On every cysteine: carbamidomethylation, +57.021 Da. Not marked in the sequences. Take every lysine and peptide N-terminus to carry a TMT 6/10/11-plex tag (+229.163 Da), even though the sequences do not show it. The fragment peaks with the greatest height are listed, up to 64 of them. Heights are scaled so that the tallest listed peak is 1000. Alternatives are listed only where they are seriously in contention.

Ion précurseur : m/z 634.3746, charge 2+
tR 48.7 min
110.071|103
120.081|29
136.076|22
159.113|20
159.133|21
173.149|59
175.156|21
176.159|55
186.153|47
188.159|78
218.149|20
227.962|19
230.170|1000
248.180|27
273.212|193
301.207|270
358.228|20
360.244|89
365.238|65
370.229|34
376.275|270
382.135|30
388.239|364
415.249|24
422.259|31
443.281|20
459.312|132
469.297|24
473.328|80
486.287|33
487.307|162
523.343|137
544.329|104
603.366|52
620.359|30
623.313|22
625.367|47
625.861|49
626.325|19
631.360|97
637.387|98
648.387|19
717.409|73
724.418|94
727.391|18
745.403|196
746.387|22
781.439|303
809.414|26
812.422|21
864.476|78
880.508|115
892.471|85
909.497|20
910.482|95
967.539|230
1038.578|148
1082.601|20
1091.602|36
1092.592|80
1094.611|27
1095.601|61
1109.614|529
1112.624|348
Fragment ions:
y1 +K 376.275
y2 +F 523.343
y3 +N 637.387
y4 +S 724.418
y5 +G 781.439
y6 +V 880.508
y7 +S 967.539
b1 +A 301.207
b2 +S 388.239
b3 +V 487.307
b4 +G 544.329
b5 +S 631.360
b6 +N 745.403
b7 +F 892.471
y3-17 620.359
b2-18 370.229
b3-18 469.297
b6-18 727.391
a1 273.212
a2 360.244
a3 459.312
a5 603.366
a6 717.409
a7 864.476
prec-18(2+) 625.367
prec-17(2+) 625.861
immonium F 120.081
intact tag 230.170
Possible sequences:
* ASVGSNFK	very high, 99%
Mass error: +0.7 ppm; Explained intensity: 66%; Backbone bonds with an ion: 7 of 7; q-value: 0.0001; Neutral mass: 1266.735 Da; Order taken from the database: none

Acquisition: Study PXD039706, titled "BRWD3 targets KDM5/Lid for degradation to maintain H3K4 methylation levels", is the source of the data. Sample origin: Drosophila melanogaster. Sample conditions: material: embryos; time: 18-24 h after egg laying; extract: anti-HA immunoprecipitation; mixed conditions: BRWD3-HA IP and Oregon-R control IP, 3 replicates each. The peptides come from proteins digested with trypsin. Recorded with HCD fragmentation (instrument: Orbitrap Fusion).